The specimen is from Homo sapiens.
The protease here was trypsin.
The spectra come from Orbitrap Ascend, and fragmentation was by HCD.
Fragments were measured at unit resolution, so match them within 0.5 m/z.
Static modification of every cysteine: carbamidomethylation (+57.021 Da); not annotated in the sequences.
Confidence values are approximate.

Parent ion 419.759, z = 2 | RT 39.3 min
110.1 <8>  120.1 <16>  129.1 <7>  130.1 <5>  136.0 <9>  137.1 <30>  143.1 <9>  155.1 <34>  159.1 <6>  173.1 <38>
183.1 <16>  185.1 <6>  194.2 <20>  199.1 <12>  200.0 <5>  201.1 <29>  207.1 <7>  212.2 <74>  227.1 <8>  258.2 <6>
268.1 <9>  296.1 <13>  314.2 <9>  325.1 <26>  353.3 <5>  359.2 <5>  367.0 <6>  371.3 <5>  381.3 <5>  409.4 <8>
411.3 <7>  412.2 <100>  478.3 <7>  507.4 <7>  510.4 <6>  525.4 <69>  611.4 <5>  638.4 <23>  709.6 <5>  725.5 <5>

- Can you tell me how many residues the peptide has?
  8 amino acid residues.

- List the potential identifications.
  EALLSIGK[Label:13C(6)15N(2)]
Certainty: secure

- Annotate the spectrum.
  y(1)-H2O 137.1, y(1) 155.1, a(2) 173.1, b(2)-H2O 183.1, y(2)-H2O 194.2, b(2) 201.1, y(2) 212.2, b(3)-H2O 296.1, b(3) 314.2, y(3) 325.1, y(4) 412.2, y(5)-H2O 507.4, y(5) 525.4, y(6) 638.4, y(7) 709.6

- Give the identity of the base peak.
  The m/z 412.2 peak is y(4), meaning the last 4 residues (SIGK), charge 1+.

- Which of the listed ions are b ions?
  b2 and b3.

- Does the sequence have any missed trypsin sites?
  There are none.

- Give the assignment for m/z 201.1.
  You are looking at b(2) at m/z 201.1, which corresponds to the first 2 residues (EA), charge 1+.